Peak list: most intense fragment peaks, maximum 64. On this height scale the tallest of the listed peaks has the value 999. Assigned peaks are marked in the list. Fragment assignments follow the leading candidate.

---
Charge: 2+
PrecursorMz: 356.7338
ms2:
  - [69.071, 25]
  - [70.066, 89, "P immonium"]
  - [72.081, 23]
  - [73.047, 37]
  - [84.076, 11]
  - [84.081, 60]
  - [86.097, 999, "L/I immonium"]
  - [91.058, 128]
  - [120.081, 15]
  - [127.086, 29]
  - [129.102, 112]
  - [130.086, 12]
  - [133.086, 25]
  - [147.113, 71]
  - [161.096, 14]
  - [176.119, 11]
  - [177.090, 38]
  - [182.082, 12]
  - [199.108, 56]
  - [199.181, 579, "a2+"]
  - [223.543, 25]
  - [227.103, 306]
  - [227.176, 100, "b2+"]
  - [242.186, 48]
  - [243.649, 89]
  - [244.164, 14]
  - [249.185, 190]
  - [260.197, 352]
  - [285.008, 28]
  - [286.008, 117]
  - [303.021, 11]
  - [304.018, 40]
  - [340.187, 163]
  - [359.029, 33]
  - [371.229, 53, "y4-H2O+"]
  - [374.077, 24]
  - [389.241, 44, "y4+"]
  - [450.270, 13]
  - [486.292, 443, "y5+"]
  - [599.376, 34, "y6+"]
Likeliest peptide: LLPSLGI 80%
Neutral mass: 711.453 Da

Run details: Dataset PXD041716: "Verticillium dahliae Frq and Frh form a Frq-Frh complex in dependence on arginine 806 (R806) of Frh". The specimen is from Verticillium dahliae JR2. Sample conditions: strain: JR2; material: mycelium; medium: simulated xylem medium; time: 2 days; extract: GFP pull-down eluate. Cleavage enzyme: trypsin. The spectra were recorded on Q Exactive HF. Note that fragments of known charge are reported as if singly charged.